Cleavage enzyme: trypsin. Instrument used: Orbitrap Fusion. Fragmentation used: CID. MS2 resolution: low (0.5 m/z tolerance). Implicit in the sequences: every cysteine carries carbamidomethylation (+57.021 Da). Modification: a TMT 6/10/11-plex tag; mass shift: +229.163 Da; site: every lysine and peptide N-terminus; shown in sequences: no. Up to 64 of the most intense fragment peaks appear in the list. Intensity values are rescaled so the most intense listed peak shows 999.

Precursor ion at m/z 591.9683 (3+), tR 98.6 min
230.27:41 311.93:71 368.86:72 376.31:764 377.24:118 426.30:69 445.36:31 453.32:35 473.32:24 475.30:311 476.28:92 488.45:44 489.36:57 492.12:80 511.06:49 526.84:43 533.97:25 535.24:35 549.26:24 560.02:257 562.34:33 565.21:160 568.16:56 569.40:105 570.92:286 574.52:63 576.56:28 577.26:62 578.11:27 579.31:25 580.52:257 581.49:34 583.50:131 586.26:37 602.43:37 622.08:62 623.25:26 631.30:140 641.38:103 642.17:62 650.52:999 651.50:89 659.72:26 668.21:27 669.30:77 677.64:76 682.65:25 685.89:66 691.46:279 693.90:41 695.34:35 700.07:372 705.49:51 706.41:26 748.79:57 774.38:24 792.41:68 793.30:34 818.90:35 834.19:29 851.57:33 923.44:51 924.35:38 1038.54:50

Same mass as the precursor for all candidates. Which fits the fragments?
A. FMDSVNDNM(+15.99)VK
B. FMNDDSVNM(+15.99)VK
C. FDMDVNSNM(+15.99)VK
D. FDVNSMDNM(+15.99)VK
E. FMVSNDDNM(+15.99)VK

D = FDVNSMDNM(+15.99)VK. Match counts for b and y ions: 12 for A, 8 for B, 11 for C, 14 for D and 11 for E.

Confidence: 99%
Explained peaks:
y1 +K	376.31
y2 +V	475.30
y5 +DNM(+15.99)	851.57
y5^2	426.30
y7^2 +SM	535.24
b4	705.49
b5 +S	792.41
b6 +M	923.44
b7 +D	1038.54
b9^2 +NM(+15.99)	650.52
b10^2 +V	700.07
y8-H2O^2	583.50
b5-H2O	774.38
b9-H2O^2	641.38
b2 or y6^2	492.12
y2 iso1	476.28
b4 iso1	706.41
b5 iso1	793.30
b6 iso1	924.35